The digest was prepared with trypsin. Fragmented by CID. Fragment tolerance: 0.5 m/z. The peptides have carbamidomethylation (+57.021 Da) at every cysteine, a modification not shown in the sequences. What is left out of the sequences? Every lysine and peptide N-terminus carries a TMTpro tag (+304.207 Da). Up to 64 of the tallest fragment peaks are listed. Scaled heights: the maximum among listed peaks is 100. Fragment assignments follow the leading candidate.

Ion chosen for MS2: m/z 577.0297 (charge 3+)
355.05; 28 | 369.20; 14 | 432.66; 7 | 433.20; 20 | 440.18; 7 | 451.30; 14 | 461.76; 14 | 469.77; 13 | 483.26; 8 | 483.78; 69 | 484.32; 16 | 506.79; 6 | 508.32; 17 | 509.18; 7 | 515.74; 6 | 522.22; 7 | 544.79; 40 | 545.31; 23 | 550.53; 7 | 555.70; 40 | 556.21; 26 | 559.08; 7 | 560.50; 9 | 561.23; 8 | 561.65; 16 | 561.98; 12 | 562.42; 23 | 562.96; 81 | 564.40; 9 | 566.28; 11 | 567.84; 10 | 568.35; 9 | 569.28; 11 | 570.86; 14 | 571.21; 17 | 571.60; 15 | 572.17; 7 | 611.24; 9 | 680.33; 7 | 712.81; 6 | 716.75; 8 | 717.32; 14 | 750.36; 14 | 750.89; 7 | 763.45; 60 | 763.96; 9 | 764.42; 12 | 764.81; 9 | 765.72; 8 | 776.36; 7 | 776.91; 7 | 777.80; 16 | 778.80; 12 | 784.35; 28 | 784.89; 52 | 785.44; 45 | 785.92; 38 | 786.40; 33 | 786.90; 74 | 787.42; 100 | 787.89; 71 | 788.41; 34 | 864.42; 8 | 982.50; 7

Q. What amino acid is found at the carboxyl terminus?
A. It is lysine (K).

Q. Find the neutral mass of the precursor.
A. Taking the proton mass 1.00728 off the m/z and then multiplying by 3 gives 1728.067 Da.

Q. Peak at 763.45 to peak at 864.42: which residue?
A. Observed 100.97, residue mass 101.05, matched to threonine (T).

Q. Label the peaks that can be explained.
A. b1^2+ (369.20) | y6^2+ (432.66) | y1 (451.30) | b3^2+ (483.78) | y2 (508.32) | y2 iso1 (509.18) | y3-NH3 (562.42) | parent-H2O^3+ (571.21) | b6^2+ (611.24) | y5 (763.45) | y6 (864.42)

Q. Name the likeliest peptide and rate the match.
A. KQTPSAGK
Chance of being right: 0.98
Competing matches: none

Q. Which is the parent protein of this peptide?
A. Proliferation marker protein Ki-67 (MKI67, P46013), residues 1773 to 1780.

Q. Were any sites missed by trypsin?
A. The enzyme failed to cut after K1, giving a count of 1.

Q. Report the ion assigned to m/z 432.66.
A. m/z 432.66, ion y6^2+, the last 6 residues (TPSAGK), charge 2+.

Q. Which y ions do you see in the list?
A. y1, y2, y5 and y6.